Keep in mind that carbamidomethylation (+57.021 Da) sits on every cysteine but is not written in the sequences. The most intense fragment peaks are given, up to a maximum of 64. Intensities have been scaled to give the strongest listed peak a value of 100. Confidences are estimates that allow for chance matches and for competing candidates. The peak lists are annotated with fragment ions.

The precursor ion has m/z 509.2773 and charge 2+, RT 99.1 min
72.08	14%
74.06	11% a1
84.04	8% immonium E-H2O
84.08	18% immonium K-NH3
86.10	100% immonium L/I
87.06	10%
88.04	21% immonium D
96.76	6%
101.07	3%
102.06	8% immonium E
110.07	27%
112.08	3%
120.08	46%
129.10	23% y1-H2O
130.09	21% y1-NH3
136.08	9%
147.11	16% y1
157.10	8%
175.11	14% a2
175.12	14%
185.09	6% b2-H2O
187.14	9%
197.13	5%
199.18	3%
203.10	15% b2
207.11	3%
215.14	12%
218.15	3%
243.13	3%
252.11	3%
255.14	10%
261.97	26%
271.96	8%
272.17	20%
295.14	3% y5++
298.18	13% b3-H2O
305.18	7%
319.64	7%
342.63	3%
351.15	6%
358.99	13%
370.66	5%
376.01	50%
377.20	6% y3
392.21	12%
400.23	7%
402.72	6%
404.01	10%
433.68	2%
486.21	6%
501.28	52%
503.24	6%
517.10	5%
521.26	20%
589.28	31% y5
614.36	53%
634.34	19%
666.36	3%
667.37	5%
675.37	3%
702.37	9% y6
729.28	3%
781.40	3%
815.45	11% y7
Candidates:
- TTILPDTEK: 99%
Calculated monoisotopic mass: 1016.5390 Da | Precursor error: +1.0 ppm | Share of listed intensity explained: 38% | Bonds covered: 5 of 8 | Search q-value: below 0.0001 | Neutral mass: 1016.540 Da | Order not fixed by the main ion series: P5-D6, T7-E8
Another precursor seems to contribute: SFHNCTFLESSAK, charge 3, m/z 509.90; its peaks: y2 218.15, y3 305.18, y4 392.21, b4 486.21, y5 521.26, y6 634.34, y7 781.40

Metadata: Organism(s): Trichoplax sp. H2. Sample details: material: whole animals. Peptides were generated by digestion with trypsin. Instrument = Q Exactive; fragmentation = HCD.